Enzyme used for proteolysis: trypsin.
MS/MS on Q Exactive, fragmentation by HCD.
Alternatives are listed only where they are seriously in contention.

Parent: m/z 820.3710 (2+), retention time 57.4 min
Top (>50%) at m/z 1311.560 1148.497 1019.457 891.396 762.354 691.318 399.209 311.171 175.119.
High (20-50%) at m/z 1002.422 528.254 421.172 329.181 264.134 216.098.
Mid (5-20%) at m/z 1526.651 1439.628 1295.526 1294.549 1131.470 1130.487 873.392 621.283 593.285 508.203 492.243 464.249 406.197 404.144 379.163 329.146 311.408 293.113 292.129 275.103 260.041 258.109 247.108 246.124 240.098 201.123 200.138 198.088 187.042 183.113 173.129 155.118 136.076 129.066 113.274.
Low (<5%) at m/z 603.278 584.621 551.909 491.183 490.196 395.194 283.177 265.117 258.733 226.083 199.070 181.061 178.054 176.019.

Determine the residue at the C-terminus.
R, arginine.

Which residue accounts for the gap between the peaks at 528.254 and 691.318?
The separation is 163.064, consistent with tyrosine (Y) at residue mass 163.063.

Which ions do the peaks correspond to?
136.08 -> Imm-Y; 173.13 -> a2; 175.12 -> y1; 183.11 -> b2-H2O; 198.09 -> int(SQ-H2O); 201.12 -> b2; 216.10 -> int(SQ); 240.10 -> int(EQ-H2O); 258.11 -> int(EQ); 264.13 -> int(QY-CO); 265.12 -> int(YE-CO); 275.10 -> int(YE-H2O); 292.13 -> int(QY); 293.11 -> int(YE); 311.17 -> b3-H2O; 329.15 -> int(QEA); 329.18 -> b3; 379.16 -> int(SQY); 399.21 -> y3; 421.17 -> int(QYE); 464.25 -> a4; 492.24 -> b4; 508.20 -> int(SQYE); 528.25 -> y4; 603.28 -> b5-H2O; 621.28 -> b5; 691.32 -> y5; 762.35 -> y6; 873.39 -> y7-H2O; 891.40 -> y7; 1002.42 -> y8-NH3; 1019.46 -> y8; 1130.49 -> y9-H2O; 1131.47 -> y9-NH3; 1148.50 -> y9; 1294.55 -> y10-NH3; 1311.56 -> y10; 1439.63 -> y11; 1526.65 -> y12

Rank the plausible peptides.
LSQYEQEAYESHR [99%]

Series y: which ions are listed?
y1, y3, y4, y5, y6, y7, y8, y9, y10, y11 and y12.